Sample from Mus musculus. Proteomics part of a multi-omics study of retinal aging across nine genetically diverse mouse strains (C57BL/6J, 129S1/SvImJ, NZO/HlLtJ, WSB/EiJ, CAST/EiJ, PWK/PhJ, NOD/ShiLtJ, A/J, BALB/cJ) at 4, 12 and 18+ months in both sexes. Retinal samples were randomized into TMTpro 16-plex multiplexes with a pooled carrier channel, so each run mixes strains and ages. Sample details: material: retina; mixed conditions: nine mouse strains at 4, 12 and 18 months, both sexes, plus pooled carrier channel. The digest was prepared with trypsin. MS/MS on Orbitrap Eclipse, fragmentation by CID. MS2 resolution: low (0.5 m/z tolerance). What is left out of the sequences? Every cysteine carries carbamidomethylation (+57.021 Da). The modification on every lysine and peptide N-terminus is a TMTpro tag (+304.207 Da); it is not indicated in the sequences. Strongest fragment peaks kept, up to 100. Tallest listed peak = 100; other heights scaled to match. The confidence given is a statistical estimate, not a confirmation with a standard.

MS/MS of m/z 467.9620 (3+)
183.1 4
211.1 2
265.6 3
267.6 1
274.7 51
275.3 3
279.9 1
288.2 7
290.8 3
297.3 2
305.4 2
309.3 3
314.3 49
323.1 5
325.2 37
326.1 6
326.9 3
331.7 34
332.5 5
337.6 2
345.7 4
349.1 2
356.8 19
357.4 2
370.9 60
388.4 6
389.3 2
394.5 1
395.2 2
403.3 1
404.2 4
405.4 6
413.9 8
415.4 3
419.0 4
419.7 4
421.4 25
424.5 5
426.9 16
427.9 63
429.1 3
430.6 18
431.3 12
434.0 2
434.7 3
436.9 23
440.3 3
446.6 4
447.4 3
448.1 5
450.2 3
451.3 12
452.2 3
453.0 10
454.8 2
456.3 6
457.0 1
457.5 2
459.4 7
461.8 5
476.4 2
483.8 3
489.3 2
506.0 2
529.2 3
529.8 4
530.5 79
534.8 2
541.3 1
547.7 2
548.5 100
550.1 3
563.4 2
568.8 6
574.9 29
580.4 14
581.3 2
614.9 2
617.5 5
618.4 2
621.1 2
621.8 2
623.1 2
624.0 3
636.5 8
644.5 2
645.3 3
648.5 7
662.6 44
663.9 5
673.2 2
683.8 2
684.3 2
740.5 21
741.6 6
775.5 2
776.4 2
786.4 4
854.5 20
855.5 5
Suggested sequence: PQPLNPK (98%)
Molecular formula: C52[13C]14H110N12[15N]4O16; Theoretical neutral mass: 1400.8637 Da; Precursor error: +0.3 ppm; Cleavages seen: 5 of 6; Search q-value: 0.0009; Measured neutral mass: 1400.864 Da
What each peak is:
274.7 y2^2
314.3 b3^2
370.9 b4^2
427.9 b5^2
436.9 y5^2
451.3 y1
452.2 y1 isotope
530.5 b2 or y2-18
548.5 y2
662.6 y3
740.5 b4
741.6 b4 isotope
775.5 y4
854.5 b5
855.5 b5 isotope